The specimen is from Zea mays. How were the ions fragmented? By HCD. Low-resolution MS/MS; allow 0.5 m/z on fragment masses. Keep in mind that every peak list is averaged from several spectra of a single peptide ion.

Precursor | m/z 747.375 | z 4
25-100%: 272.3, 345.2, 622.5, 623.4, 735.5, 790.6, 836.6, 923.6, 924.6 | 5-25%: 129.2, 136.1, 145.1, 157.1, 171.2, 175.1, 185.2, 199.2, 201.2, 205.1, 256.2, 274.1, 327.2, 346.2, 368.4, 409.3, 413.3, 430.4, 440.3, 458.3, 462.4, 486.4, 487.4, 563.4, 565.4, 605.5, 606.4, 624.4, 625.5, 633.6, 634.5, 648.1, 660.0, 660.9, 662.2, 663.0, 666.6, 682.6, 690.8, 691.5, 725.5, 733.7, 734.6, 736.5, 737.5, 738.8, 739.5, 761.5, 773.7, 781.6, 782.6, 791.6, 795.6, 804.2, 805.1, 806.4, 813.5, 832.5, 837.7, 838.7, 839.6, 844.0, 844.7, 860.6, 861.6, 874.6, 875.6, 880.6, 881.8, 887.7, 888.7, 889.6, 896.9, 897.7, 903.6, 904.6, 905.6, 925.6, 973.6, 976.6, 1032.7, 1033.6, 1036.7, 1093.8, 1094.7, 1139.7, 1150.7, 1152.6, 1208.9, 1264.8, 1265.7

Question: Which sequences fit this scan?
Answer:
#1 GSEAILGDNSHIHVYENGGISTIGGVHPR (prob. 99%)

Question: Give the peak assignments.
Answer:
  175.1 y1
  272.3 y2
  409.3 y3
  205.1 y3²⁺
  565.4 y5
  622.5 y6
  735.5 y7
  368.4 y7²⁺
  836.6 y8
  923.6 y9
  462.4 y9²⁺
  1036.7 y10
  1093.8 y11
  1150.7 y12
  1264.8 y13
  1208.9 y23²⁺
  145.1 b2
  274.1 b3
  345.2 b4
  458.3 b5
  666.6 b13²⁺
  1032.7 b20²⁺
  157.1 y1-H2O
  256.2 b3-H2O
  327.2 b4-H2O
  440.3 b5-H2O
  725.5 b8-H2O
  136.1 imm. Y
  623.4 y6 iso1
  736.5 y7 iso1
  837.7 y8 iso1
  924.6 y9 iso1